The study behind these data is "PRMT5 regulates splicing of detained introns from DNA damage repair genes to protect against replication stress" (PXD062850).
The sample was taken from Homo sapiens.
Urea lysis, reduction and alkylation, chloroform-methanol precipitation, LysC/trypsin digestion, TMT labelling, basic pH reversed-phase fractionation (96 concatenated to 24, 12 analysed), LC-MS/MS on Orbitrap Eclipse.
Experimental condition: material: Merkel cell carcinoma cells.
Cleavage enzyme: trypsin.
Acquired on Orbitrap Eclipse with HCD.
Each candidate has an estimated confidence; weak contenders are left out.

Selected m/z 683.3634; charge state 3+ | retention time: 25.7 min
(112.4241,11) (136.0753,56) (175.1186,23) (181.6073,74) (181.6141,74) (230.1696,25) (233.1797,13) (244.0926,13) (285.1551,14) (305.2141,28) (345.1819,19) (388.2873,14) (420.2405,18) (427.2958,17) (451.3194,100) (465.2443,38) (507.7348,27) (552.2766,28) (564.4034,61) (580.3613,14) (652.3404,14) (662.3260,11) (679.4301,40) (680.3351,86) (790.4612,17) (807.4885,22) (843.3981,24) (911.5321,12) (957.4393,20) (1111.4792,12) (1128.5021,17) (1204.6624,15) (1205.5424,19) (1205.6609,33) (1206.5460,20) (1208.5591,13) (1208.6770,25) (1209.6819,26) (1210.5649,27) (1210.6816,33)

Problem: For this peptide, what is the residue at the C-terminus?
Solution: Lysine [K].

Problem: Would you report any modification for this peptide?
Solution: Yep: a TMTpro tag on the N-terminus, carbamidomethylation on C1 and a TMTpro tag on K12.

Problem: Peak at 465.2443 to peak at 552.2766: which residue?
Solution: A difference of 87.0323 is observed; it matches serine (S), residue mass 87.0320.

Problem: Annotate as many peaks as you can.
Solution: {"136.0753": "Imm-Y", "244.0926": "internal QD", "285.1551": "internal GNL", "305.2141": "intact tag", "451.3194": "y1", "465.2443": "b1", "552.2766": "b2", "564.4034": "y2", "652.3404": "a3", "662.3260": "b3-H2O", "679.4301": "y3", "680.3351": "b3", "790.4612": "y4-NH3", "807.4885": "y4", "843.3981": "b4", "957.4393": "b5", "1111.4792": "b7-NH3", "1128.5021": "b7"}

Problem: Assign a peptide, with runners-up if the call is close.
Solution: [+304.2071]-C[+57.0215]SQYNGNLQDLK[+304.2071]
Reliability: confident

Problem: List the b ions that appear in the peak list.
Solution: b1, b2, b3, b4, b5 and b7.

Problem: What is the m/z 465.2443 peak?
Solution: What appears at m/z 465.2443 is b1, namely the first residue (C), charge 1+.

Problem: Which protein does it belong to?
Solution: Cold shock domain-containing protein E1 (CSDE1, O75534), residues 53 to 64.